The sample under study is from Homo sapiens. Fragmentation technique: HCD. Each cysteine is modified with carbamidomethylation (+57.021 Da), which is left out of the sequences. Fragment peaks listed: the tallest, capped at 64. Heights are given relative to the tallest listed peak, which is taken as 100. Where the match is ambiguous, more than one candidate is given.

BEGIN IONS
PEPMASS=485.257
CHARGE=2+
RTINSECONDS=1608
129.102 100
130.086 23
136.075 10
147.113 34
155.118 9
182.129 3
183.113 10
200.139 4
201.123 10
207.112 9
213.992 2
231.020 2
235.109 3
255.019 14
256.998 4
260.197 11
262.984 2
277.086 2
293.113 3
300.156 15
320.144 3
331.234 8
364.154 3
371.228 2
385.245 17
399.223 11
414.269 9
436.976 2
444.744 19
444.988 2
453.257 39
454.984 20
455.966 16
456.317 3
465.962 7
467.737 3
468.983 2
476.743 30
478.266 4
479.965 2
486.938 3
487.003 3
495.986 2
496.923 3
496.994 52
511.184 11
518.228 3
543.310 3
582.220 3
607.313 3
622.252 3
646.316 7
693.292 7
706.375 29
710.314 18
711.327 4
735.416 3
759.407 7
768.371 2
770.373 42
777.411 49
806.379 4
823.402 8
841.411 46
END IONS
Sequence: KAYEM[Oxidation]ALK
Certainty: 0.99
Mods: oxidation on M5
Explained intensity: 66%
Taxon: Homo sapiens
Measured neutral mass: 968.499 Da
What each peak is:
ion	m/z
y1-H2O	129.102
y1-NH3	130.086
imm Y	136.075
y1	147.113
b2-H2O	182.129
b2-NH3	183.113
b2	200.139
y2	260.197
b5++	320.144
y3	331.234
y4-CH4SO	414.269
p-CH4SO++	453.257
p-NH3++	476.743
y4	478.266
internal AYEM[Oxidation]	511.184
y5-CH4SO	543.310
y5	607.313
b5-NH3	622.252
b6-CH4SO	646.316
b6-NH3	693.292
y6-CH4SO	706.375
b6	710.314
b7-CH4SO	759.407
y6	770.373
y7-CH4SO	777.411
b7-NH3	806.379
b7	823.402
y7	841.411